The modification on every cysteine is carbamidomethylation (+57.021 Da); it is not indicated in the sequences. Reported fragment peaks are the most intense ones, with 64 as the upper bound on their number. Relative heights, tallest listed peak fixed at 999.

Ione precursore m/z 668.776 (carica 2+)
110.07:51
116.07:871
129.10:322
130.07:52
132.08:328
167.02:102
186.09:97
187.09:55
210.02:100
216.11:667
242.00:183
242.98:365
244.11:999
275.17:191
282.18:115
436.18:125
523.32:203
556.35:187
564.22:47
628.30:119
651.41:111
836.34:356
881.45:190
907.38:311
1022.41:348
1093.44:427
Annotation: 129.10: y1-H2O; 216.11: a2; 244.11: b2; 436.18: y3; 836.34: y7; 907.38: y8; 1022.41: y9; 1093.44: y10
Best hit: GWADAGEDVCEK, probability 90%
Modified residues: only the fixed ones | Formula: C55H81N15O22S | Monoisotopic mass: 1335.5401 Da | Explained intensity: 51% | Cleavages seen: 5 of 11 | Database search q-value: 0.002

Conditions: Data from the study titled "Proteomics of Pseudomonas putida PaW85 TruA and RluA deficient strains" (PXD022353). This sample is of Pseudomonas putida KT2440 origin. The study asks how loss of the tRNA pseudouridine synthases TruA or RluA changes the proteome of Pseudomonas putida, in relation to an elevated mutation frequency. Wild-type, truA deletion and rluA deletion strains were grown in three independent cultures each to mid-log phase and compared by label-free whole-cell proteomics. Protease for the digest: trypsin. Measured on LTQ Orbitrap XL.